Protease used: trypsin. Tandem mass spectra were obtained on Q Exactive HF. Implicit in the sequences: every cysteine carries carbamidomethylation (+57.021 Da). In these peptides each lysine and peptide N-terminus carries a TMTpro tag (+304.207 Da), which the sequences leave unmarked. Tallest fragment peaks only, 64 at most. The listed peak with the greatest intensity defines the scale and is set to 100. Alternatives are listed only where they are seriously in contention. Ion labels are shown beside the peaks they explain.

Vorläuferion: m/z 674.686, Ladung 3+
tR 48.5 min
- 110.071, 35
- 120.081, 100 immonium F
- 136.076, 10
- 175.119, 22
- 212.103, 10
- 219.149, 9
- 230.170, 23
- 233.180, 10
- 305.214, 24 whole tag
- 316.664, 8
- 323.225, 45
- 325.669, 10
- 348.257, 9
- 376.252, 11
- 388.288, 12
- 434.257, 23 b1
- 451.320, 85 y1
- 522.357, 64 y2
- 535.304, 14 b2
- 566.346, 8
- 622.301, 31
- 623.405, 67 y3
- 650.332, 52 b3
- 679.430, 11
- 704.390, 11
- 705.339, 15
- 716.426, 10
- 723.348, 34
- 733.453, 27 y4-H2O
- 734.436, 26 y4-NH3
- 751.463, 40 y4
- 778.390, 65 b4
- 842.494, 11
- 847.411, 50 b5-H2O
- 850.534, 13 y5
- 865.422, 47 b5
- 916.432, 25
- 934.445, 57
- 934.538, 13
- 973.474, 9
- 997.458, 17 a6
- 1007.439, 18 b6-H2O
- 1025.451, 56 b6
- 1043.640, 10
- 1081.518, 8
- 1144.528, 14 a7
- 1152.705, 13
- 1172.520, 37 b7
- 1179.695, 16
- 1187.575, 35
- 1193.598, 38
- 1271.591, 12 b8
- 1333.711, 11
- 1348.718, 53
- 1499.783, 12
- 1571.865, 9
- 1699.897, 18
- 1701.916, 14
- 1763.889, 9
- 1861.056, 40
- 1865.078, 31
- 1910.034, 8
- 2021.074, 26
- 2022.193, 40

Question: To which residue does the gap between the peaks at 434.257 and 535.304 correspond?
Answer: The residue matching the gap of 101.047 is threonine (T), residue mass 101.048.

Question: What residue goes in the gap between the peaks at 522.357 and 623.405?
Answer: Taking the difference yields 101.048, in agreement with threonine (T), residue mass 101.048.

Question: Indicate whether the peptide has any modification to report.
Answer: No, none.

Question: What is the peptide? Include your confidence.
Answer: ETDQSCFVQTAK
Probability correct: 99%

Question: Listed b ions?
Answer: b1, b2, b3, b4, b5, b6, b7 and b8.

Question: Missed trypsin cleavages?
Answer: Zero.